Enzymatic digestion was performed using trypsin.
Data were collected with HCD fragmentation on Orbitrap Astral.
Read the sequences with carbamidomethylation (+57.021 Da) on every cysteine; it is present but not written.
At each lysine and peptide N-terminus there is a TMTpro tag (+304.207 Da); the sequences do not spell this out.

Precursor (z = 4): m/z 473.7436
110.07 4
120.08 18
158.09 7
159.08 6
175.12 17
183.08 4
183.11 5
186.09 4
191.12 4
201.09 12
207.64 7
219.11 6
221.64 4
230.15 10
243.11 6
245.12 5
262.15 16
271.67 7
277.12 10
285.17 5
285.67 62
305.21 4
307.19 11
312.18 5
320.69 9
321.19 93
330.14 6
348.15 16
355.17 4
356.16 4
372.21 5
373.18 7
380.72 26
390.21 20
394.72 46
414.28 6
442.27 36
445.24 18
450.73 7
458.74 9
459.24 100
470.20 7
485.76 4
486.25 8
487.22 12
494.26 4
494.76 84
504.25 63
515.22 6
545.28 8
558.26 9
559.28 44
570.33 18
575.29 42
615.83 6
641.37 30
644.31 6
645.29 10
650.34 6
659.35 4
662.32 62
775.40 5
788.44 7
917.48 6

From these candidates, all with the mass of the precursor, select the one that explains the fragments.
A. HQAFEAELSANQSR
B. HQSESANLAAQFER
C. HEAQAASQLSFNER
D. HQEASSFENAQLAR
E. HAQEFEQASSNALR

Answer: A (HQAFEAELSANQSR). Matching b and y ions: 21 for A, 6 for B, 3 for C, 5 for D and 7 for E.

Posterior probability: 99%
Peak identities: 459.24 (b5++), 321.19 (b3++), 494.76 (b6++), 504.25 (y4), 285.67 (b2++), 662.32 (y6), 394.72 (b4++), 559.28 (b7++), 575.29 (y5), 442.27 (b1), 641.37 (b3), 390.21 (y3), 570.33 (b2), 120.08 (immonium F), 175.12 (y1), 348.15 (internal AFE), 262.15 (y2), 201.09 (internal EA), 487.22 (y4-NH3), 277.12 (internal FE), 645.29 (y6-NH3), 558.26 (y5-NH3), 373.18 (y3-NH3), 158.09 (y1-NH3), 788.44 (b4), 450.73 (b5-NH3++), 414.28 (a1), 650.34 (b9-H2O++), 159.08 (internal SA), 243.11 (internal NQ), 219.11 (internal AF), 644.31 (y6-H2O), 917.48 (b5), 330.14 (internal NQS), 615.83 (b8++), 775.40 (y7), 245.12 (y2-NH3), 312.18 (b3-H2O++), 305.21 (tag ion), 221.64 (b1++), 191.12 (internal AF-CO), 183.08 (internal EA-H2O), 659.35 (b9++), 186.09 (internal AN), 110.07 (immonium H), 485.76 (b6-H2O++)